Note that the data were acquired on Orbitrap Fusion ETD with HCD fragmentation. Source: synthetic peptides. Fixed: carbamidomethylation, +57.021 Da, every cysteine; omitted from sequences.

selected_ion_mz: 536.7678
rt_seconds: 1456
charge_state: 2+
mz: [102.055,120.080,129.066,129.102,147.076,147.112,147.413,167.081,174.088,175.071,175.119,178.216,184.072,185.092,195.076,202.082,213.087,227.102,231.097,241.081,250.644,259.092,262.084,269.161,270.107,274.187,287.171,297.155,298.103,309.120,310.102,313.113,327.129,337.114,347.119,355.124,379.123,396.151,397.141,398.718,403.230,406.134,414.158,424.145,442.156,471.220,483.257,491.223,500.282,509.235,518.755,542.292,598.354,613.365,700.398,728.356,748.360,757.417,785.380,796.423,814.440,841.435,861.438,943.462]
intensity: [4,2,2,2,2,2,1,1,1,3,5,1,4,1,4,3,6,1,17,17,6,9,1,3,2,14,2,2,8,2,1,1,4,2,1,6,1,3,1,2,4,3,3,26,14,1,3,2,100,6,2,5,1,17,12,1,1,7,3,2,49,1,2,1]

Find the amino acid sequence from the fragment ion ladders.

The neutral mass is 1071.521 Da for the 2+ precursor at m/z 536.7678.

y ladder, read from the C-terminal end, beginning with water plus a proton (19.018):
y1 175.119: +156.101 = R
y2 274.187: +99.068 = V
y3 403.230: +129.043 = E
y4 500.282: +97.052 = P
y5 613.365: +113.083 = L/I
y6 700.398: +87.033 = S
y7 757.417: +57.019 = G
y8 814.440: +57.023 = G
Beyond the last y ion, up to the whole peptide (MH+): 258.09 = perhaps E + E

Reading, N- to C-terminus: {258.09}GGSLPEVR (unresolved stretches are given as masses). I and L are not distinguished.

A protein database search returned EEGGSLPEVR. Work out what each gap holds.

EE accounts for the 258.09 gap (calc. 258.085).
The peptide's calculated mass is 1071.520 Da.

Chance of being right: 0.99
Fragment ions: 175.119 y1; 274.187 y2; 403.230 y3; 500.282 y4; 613.365 y5; 700.398 y6; 757.417 y7; 814.440 y8; 259.092 b2; 483.257 y4-17; 796.423 y8-18; 398.718 y8-18(2+); 241.081 b2-18; 298.103 b3-18; 355.124 b4-18; 442.156 b5-18; 102.055 a1; 231.097 a2; 184.072 internal-GGS-18; 202.082 internal-GGS; 227.102 internal-PE